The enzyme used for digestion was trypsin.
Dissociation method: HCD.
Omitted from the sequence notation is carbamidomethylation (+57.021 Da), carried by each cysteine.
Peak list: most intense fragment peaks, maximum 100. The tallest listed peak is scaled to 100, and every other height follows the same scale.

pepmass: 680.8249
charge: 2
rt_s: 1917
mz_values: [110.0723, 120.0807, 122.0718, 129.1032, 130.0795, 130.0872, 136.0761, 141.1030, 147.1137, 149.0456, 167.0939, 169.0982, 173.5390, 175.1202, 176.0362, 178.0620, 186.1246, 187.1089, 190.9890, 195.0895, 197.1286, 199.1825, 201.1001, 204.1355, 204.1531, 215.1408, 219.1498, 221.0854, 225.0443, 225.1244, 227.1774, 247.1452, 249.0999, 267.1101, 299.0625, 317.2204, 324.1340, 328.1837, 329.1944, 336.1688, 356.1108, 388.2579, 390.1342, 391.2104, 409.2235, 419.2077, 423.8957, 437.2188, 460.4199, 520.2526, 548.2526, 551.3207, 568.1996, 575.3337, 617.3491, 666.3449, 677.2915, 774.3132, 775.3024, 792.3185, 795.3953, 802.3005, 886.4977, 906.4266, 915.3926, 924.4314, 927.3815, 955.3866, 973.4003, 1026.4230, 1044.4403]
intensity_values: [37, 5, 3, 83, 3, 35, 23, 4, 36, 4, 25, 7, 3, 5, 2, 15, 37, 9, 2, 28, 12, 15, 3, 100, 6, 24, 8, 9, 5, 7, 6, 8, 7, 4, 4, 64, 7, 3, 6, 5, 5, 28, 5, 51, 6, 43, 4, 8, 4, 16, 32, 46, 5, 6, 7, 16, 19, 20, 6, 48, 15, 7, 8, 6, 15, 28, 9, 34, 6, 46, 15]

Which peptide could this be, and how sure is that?
  Q[+0.9840]LGHEEDYALGK | 0.99

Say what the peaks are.
y2 = 204.14, y1-H2O = 129.10, y3 = 317.22, b7-H2O = 792.32, b9-H2O = 1026.42, y5 = 551.32, b4-H2O = 419.21, y2-H2O = 186.12, imm. H = 110.07, y1 = 147.11, y1-NH3 = 130.09, b8-H2O = 955.39, b5-H2O = 548.25, int GH = 195.09, y4 = 388.26, y8 = 924.43, int GH-CO = 167.09, a2 = 215.14, imm. Y = 136.08, b6-H2O = 677.29, y6 = 666.34, y7 = 795.40, b9 = 1044.44, y2-NH3 = 187.11, b4 = 437.22, b2-H2O = 225.12, int GHE = 324.13, int HE-H2O = 249.10, y8-H2O = 906.43, a4 = 409.22, b8 = 973.40, int HE = 267.11

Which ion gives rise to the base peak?
At m/z 204.1355 the ion is y2, which denotes the last 2 residues (GK), charge 1+.

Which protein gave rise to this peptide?
Beta-adrenergic receptor kinase 1 (GRK2, P25098), residues 546 to 557 (not unique: other genes encoding it, 1).

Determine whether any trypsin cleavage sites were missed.
No, none.